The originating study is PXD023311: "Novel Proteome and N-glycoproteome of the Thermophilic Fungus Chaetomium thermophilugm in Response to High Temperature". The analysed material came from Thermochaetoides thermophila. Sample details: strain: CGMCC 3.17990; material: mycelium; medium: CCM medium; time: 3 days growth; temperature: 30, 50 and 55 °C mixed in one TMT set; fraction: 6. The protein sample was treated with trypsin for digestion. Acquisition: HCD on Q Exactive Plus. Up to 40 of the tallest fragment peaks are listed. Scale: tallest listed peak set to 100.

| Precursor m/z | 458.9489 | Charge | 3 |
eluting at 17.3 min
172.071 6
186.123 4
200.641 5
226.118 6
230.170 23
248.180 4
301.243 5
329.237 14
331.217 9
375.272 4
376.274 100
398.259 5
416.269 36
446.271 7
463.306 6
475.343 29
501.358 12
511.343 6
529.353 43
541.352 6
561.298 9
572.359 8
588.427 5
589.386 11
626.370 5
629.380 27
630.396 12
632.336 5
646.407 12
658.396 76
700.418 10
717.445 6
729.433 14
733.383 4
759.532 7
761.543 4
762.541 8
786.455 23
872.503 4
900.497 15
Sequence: (tmt)-VSIEAGNVK(tmt)
Conf.: 0.99
Modifications: a TMT 6/10/11-plex tag on the N-terminus and a TMT 6/10/11-plex tag on K9; Molecular formula: C55[13C]8H109N13[15N]2O18; Calculated mass: 1373.8284 Da; Precursor error: -2.6 ppm; Explained intensity: 82%; Cleavages seen: 8 of 8; Protein match: Putative actin binding protein (CTHT_0010480, G0S0L9); Taxon: Chaetomium thermophilum; Measured neutral mass: 1373.825 Da
Annotation: [(172.071, "int(GN)"), (230.170, "intact tag"), (301.243, "a1"), (329.237, "b1"), (376.274, "y1"), (398.259, "b2-H2O"), (416.269, "b2"), (475.343, "y2"), (501.358, "a3"), (511.343, "b3-H2O"), (529.353, "b3"), (572.359, "y3-NH3"), (589.386, "y3"), (629.380, "y4-NH3"), (646.407, "y4"), (658.396, "b4"), (700.418, "y5-NH3"), (717.445, "y5"), (729.433, "b5"), (786.455, "b6"), (872.503, "a7"), (900.497, "b7")]